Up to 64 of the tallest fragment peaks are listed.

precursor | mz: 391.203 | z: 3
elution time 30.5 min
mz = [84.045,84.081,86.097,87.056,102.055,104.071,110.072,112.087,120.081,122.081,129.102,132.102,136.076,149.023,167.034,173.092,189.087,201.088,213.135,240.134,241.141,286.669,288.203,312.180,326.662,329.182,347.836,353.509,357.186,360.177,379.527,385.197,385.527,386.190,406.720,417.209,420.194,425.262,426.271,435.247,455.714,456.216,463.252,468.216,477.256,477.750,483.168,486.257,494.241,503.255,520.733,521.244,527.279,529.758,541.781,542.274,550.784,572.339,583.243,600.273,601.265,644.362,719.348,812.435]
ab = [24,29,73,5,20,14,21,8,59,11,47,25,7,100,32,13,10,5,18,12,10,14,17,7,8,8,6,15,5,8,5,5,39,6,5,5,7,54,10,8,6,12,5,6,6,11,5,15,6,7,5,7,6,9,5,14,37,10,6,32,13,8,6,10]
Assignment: AERENFHRL - firm, 99%
Chemical formula: C50H78N18O15
Calculated monoisotopic mass: 1170.5894 Da
Intensity explained: 52%
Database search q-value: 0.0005
Measured neutral mass: 1170.587 Da
Stretches of unproven order: E4-N5
Peak labels:
  86.10 immonium L/I
  120.08 immonium F
  425.26 y3
  385.53 precursor-NH3(3+)
  550.78 y8(2+)
  600.27 b5
  132.10 y1
  84.05 immonium E-H2O
  110.07 immonium H
  102.06 immonium E
  213.14 y3(2+)
  288.20 y2
  486.26 y7(2+)
  542.27 y8-NH3(2+)
  286.67 y4(2+)
  173.09 a2
  477.75 y7-NH3(2+)
  112.09 immonium R-NH3
  583.24 b5-NH3
  468.22 b4-H2O
  477.26 y7-H2O(2+)
  201.09 b2
  541.78 y8-H2O(2+)
  87.06 immonium N
  357.19 b3
  385.20 precursor-H2O(3+)

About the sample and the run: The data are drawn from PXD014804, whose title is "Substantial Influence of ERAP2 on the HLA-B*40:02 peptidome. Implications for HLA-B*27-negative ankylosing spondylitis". Sample species: Homo sapiens. Conditions of this sample: strain: HMy2.C1R transfected with HLA-B*40:02; material: B lymphoblastoid cells; extract: HLA class I-bound peptides (W6/32 immunoaffinity, acid elution). The samples were not digested with a protease. MS2 spectra: HCD, acquired on Q Exactive.